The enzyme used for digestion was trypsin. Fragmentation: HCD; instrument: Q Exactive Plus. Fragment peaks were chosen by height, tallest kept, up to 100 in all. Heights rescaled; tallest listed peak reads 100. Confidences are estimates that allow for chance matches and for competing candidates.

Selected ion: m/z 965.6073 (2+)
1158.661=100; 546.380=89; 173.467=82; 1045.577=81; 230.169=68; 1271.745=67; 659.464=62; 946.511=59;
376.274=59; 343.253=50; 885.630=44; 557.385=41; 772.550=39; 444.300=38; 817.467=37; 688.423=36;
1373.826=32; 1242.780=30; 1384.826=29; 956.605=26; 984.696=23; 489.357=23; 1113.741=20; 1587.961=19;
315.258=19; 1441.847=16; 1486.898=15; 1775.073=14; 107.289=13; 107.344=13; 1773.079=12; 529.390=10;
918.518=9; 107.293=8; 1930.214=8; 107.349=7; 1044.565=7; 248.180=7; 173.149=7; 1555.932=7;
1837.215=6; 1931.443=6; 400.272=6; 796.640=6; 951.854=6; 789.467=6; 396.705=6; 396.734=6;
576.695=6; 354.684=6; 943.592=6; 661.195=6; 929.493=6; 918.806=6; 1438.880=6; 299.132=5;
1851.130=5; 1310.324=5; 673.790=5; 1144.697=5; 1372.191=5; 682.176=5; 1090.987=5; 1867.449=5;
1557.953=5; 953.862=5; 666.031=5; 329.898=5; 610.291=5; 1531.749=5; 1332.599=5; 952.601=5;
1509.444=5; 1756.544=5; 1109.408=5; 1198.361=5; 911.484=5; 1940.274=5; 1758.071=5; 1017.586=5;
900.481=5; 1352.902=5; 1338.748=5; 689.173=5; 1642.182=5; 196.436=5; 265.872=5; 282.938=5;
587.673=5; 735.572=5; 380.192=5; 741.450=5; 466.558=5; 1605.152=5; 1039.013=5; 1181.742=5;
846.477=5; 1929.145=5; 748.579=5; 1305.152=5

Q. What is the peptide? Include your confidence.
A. [+229.1629]-LTLMEEVLLLGLK[+229.1629]
ID confidence: firm, 99%

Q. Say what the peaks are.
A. 376.274 = y(1)+, 489.357 = y(2)+, 546.380 = y(3)+, 659.464 = y(4)+, 772.550 = y(5)+, 885.630 = y(6)+, 984.696 = y(7)+, 1113.741 = y(8)+, 1242.780 = y(9)+, 1373.826 = y(10)+, 1486.898 = y(11)+, 1587.961 = y(12)+, 343.253 = b(1)+, 444.300 = b(2)+, 557.385 = b(3)+, 688.423 = b(4)+, 817.467 = b(5)+, 946.511 = b(6)+, 1045.577 = b(7)+, 1158.661 = b(8)+, 1271.745 = b(9)+, 1384.826 = b(10)+, 1441.847 = b(11)+, 315.258 = a(1)+, 529.390 = a(3)+, 789.467 = a(5)+, 918.518 = a(6)+, 1017.586 = a(7)+, 956.605 = parent-H2O++, 230.169 = tag ion

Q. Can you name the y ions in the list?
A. y1, y2, y3, y4, y5, y6, y7, y8, y9, y10, y11 and y12.

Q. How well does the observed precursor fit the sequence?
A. Theoretical m/z 965.6068; mass error +0.5 ppm.